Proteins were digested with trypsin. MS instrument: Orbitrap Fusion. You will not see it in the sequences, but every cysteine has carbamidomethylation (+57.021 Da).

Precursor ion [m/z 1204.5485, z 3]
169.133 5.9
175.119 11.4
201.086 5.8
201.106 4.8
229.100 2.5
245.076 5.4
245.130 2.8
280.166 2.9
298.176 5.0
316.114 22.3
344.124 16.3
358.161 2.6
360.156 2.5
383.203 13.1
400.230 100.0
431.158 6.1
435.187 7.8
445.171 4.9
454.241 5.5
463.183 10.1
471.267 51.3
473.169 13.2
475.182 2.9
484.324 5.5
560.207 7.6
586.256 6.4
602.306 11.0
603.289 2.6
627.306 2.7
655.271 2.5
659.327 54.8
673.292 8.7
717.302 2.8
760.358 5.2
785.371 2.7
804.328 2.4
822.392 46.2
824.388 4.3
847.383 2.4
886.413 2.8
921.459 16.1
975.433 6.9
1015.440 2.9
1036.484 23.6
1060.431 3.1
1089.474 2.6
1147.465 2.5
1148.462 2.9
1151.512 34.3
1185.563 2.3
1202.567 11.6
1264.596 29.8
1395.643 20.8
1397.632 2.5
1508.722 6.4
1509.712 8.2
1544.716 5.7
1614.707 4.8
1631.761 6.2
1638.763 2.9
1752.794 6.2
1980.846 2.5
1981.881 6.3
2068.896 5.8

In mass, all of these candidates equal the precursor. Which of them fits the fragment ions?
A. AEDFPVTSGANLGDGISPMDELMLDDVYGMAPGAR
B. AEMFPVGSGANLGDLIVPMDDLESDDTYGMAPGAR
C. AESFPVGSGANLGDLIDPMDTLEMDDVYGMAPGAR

A, which is AEDFPVTSGANLGDGISPMDELMLDDVYGMAPGAR. The counts of b and y ions that match are 23 for A, 7 for B and 11 for C.

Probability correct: 0.99
Peaks accounted for: [(175.119, "y1"), (400.230, "y4"), (471.267, "y5"), (602.306, "y6"), (659.327, "y7"), (822.392, "y8"), (921.459, "y9"), (1036.484, "y10"), (1151.512, "y11"), (1264.596, "y12"), (1395.643, "y13"), (1508.722, "y14"), (1752.794, "y16"), (201.086, "b2"), (316.114, "b3"), (463.183, "b4"), (760.358, "b7"), (847.383, "b8"), (975.433, "b10"), (1089.474, "b11"), (1202.567, "b12"), (1544.716, "b16"), (1631.761, "b17"), (383.203, "y4-NH3"), (454.241, "y5-NH3"), (445.171, "b4-H2O"), (1614.707, "b17-NH3"), (435.187, "a4"), (201.106, "int(PM-CO)"), (229.100, "int(PM)"), (245.076, "int(ED)"), (245.130, "int(FP)"), (280.166, "int(PVT-H2O)"), (298.176, "int(PVT)"), (358.161, "int(DEL)"), (360.156, "int(DFP)"), (431.158, "int(SPMD)"), (473.169, "int(PMDE)"), (475.182, "int(MLDD)"), (586.256, "int(PMDEL)")]